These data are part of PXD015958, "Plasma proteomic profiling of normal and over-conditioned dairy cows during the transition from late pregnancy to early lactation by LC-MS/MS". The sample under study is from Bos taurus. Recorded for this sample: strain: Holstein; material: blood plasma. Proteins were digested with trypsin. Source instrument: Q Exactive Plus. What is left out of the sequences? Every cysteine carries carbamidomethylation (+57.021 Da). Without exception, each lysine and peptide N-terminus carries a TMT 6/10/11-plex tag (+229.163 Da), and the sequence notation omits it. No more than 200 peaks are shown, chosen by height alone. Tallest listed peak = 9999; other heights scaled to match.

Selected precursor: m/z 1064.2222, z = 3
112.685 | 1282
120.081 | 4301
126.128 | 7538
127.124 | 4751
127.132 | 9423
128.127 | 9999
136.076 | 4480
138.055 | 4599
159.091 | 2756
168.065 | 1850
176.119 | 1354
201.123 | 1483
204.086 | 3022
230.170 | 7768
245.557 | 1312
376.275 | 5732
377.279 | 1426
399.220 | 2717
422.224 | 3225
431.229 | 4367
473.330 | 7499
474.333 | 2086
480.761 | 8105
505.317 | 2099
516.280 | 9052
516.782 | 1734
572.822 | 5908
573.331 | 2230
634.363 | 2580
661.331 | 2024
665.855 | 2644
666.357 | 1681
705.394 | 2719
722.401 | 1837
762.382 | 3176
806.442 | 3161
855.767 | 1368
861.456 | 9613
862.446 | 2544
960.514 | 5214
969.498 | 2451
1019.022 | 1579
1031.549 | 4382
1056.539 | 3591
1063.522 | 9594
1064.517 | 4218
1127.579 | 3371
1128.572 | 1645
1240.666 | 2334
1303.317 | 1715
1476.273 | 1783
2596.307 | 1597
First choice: STQDTVVALDALSAYWIASYTAEEK (prob. 0.99)
Modified residues: only the fixed ones; Elemental formula: C138[13C]8H226N30[15N]2O47; Error: -1.2 ppm; Share of listed intensity explained: 53%; Cleavages seen: 14 of 24; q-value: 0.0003; Residues the ladder does not order: S1-D4, L9-W16
Fragment assignments: 376.28 [y1] | 505.32 [y2] | 634.36 [y3] | 705.39 [y4] | 806.44 [y5] | 969.50 [y6] | 1056.54 [y7] | 1127.58 [y8] | 1240.67 [y9] | 661.33 [b4] | 762.38 [b5] | 861.46 [b6] | 960.51 [b7] | 1031.55 [b8] | 201.12 [internal TV] | 399.22 [internal VALD] | 136.08 [Imm-Y] | 159.09 [Imm-W] | 230.17 [intact tag] | 126.13 [reporter] | 127.12 [reporter] | 127.13 [reporter] | 128.13 [reporter] | 377.28 [y1 isotope]